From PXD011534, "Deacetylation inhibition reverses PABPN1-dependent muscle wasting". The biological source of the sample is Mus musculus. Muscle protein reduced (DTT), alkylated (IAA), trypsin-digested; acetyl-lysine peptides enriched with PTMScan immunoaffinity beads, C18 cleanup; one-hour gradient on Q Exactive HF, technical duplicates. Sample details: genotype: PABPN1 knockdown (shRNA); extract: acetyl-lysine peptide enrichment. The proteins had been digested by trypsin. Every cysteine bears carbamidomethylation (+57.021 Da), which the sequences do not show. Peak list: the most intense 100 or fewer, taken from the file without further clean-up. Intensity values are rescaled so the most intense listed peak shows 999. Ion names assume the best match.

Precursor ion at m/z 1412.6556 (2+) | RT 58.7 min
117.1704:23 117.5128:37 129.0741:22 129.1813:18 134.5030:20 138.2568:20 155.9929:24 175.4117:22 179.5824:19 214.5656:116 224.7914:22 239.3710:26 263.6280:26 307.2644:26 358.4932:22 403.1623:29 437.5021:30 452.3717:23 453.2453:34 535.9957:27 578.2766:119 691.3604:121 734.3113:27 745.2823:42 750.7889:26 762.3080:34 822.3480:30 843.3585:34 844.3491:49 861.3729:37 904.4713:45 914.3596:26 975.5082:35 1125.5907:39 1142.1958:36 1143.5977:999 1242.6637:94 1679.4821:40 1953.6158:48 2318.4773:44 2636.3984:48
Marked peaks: 578.2766 y5, 691.3604 y6 +L, 904.4713 y8 +NV, 975.5082 y9 +A, 1143.5977 y11 +PA, 1242.6637 y12 +V, 762.3080 b7, 861.3729 b8 +V, 1125.5907 y11-H2O, 745.2823 b7-NH3, 843.3585 b8-H2O, 844.3491 b8-NH3, 734.3113 a7, 403.1623 int. CEL, 453.2453 int. PAANV
Ranked matches:
1) GSNTCELVFEDCK[Acetyl]VPAANVLSQESK	90%
Modifications: acetylation on K13
Error: -3.1 ppm
Protein match: Isovaleryl-CoA dehydrogenase, mitochondrial (Ivd, Q9JHI5)
Residues: 248-272
Protein's organism: Mus musculus
Measured neutral mass: 2823.297 Da
Stretches of unproven order: G1-L7, F9-K13, P15-A16, N18-V19, S21-K25